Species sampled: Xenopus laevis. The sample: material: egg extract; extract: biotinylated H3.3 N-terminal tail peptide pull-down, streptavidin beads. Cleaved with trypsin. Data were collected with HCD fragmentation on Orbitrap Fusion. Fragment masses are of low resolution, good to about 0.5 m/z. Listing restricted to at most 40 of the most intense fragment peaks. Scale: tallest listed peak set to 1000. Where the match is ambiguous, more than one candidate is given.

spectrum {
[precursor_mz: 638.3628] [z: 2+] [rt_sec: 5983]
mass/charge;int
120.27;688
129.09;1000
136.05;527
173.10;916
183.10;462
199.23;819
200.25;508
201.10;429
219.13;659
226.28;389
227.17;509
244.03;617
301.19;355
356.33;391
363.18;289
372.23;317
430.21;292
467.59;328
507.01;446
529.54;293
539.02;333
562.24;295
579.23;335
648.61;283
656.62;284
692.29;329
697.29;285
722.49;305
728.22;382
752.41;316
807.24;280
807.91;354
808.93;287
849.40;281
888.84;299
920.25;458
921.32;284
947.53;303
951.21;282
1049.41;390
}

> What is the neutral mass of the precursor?
Mass (neutral) 1274.711 Da, computed as (m/z − 1.00728) × 2.

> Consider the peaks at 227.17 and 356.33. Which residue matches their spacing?
The gap equals 129.16 and corresponds to glutamate (E), which has a residue mass of 129.04.

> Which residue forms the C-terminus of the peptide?
It is lysine (K).

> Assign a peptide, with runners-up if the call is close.
* LLEIDIDGIFK - 99%

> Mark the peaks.
120.27 = imm(F) | 129.09 = y1-18 | 199.23 = a2 | 227.17 = b2 | 356.33 = b3 | 562.24 = y5-17 | 579.23 = y5 | 692.29 = y6 | 697.29 = b6 | 807.24 = y7 | 920.25 = y8 | 921.32 = y8+i | 1049.41 = y9

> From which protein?
DNA polymerase alpha catalytic subunit (pola1, Q9DE46), residues 1031 to 1041 (shared; other genes: 3).

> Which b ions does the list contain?
b2, b3 and b6.

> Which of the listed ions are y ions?
y5, y6, y7, y8 and y9.

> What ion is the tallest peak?
The signal at m/z 129.09 corresponds to y1-18, namely the last residue (K), charge 1+ after loss of water.